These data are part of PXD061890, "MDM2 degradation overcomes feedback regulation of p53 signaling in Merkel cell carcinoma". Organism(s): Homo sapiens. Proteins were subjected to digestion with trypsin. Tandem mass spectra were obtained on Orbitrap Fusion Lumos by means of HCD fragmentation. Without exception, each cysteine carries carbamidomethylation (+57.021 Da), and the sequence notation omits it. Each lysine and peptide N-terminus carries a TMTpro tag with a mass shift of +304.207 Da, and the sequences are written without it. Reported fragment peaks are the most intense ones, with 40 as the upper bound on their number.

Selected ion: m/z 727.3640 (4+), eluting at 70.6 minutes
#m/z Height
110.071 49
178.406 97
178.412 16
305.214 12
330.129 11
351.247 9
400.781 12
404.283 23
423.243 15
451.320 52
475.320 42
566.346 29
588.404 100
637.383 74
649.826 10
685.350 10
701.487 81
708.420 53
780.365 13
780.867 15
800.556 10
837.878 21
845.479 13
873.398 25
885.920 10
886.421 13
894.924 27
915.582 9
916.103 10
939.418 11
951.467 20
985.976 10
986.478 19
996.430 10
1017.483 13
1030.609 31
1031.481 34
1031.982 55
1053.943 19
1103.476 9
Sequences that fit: no peptide assigned
Observed mass: 2905.427 Da